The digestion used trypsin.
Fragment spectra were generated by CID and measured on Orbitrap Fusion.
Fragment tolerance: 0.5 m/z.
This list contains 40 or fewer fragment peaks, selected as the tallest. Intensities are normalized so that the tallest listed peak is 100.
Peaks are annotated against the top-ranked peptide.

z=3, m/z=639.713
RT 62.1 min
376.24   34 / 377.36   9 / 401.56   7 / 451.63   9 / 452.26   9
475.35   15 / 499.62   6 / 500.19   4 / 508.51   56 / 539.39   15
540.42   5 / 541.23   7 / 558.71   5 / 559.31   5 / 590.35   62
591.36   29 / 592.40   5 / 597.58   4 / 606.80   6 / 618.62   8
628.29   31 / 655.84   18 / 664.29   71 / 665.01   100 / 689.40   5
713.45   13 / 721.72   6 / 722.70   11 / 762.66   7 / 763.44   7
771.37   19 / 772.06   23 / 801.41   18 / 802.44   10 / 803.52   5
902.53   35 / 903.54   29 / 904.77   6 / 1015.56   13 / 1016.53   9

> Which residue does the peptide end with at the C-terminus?
Lysine, K.

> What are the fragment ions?
376.24 y1; 377.36 y1 M+1; 452.26 b6^2+; 475.35 y2; 508.51 y7^2+; 539.39 b3; 540.42 b3 M+1; 558.71 y8^2+; 590.35 y3; 591.36 y3 M+1; 655.84 b10-H2O^2+ or b10-NH3^2+; 664.29 b10^2+; 689.40 y4; 771.37 b12^2+; 801.41 b5; 802.44 b5 M+1; 902.53 b6; 1015.56 y7; 1016.53 y7 M+1

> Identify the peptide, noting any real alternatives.
(tmt)-PIVVYTPDNVDVK(tmt) [99%]

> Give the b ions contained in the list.
b3, b5, b6, b10 and b12.

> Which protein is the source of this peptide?
Ecotin (eco, Q8XE46), residues 134 to 146.